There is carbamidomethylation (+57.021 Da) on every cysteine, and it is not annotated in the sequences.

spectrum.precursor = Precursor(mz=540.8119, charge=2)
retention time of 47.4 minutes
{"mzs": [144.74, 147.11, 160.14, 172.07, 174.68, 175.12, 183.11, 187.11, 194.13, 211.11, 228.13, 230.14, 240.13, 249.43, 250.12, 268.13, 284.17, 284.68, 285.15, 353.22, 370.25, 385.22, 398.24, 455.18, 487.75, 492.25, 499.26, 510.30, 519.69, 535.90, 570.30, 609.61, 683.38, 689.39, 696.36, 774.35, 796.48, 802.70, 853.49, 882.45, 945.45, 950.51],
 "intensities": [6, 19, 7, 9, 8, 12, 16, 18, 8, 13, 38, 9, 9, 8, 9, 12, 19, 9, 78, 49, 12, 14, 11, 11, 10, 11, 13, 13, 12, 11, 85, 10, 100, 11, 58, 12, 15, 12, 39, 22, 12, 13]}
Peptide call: LNGLIANTHK 99%
Modified residues: none | Molecular formula: C47H81N15O14 | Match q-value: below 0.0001 | Protein: Isoleucine--tRNA ligase (ileS, Q6MKX0) | Taxon: Bdellovibrio bacteriovorus | Observed mass: 1079.609 Da | Residues whose order the peaks leave open: L1-N2
Peaks accounted for: y1 = 147.11, internal NG = 172.07, b2-NH3 = 211.11, b2 = 228.13, b3-NH3 = 268.13, y2 = 284.17, b3 = 285.15, a4 = 370.25, y3 = 385.22, b4 = 398.24, y4 = 499.26, y5 = 570.30, y6 = 683.38, y7 = 796.48, y8 = 853.49, y9-NH3 = 950.51

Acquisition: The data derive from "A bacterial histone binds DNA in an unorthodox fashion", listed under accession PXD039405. Sample details: organism: Bdellovibrio bacteriovorus; material: cells; extract: whole cell extract; method: Q Exactive, HCD, 120 min gradient. For digestion, trypsin was used. Fragmented using HCD.